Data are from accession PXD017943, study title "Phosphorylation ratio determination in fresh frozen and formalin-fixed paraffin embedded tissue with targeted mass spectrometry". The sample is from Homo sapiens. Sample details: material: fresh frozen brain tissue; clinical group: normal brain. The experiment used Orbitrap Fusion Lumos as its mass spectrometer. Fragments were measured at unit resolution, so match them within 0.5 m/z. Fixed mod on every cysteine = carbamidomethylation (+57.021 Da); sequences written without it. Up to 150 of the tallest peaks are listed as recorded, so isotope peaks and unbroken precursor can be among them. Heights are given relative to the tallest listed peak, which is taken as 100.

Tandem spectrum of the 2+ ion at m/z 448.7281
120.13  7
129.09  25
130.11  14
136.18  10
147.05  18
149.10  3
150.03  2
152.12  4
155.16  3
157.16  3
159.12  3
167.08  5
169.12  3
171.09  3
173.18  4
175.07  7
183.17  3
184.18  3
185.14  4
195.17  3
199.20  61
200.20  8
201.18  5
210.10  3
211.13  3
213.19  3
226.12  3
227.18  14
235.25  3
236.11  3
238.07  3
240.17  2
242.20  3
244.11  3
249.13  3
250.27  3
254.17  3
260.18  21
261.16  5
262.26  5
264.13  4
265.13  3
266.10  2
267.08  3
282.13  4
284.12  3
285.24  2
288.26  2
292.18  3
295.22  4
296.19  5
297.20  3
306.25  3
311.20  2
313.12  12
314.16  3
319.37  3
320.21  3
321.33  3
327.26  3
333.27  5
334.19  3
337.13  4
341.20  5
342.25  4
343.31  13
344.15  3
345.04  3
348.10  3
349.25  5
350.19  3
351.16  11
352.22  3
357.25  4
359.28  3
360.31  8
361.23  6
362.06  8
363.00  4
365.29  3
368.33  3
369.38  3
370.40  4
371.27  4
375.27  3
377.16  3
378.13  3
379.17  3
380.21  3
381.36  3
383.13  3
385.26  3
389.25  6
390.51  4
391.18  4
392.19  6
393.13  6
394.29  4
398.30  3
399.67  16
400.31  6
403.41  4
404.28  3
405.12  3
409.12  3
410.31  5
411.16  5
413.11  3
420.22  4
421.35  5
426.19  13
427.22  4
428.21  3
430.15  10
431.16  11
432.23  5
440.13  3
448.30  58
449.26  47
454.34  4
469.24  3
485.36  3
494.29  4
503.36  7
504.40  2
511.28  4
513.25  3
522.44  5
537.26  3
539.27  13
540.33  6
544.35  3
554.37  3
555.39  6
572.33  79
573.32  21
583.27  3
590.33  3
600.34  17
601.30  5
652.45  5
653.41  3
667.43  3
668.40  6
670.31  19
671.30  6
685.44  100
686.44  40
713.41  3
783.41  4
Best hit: LLNS[Phospho]EIK (moderate); alternatively IINS[Phospho]ELK (very low)
Precursor neutral mass: 895.442 Da
Identified fragments, assuming the first: y1-H2O+ (129.09) | y1+ (147.05) | a2+ (199.20) | b2+ (227.18) | y2+ (260.18) | a3+ (313.12) | b3+ (341.20) | y6-H3PO4++ (343.31) | y3+ (389.25) | parent-H3PO4++ (399.67) | b4-H3PO4+ (410.31) | b5-H3PO4+ (539.27) | b5-H3PO4+ iso1 (540.33) | y5-H3PO4+ (572.33) | y5-H3PO4+ iso1 (573.32) | y5+ (670.31) | y5+ iso1 (671.30) | y6-H3PO4+ (685.44) | y6-H3PO4+ iso1 (686.44)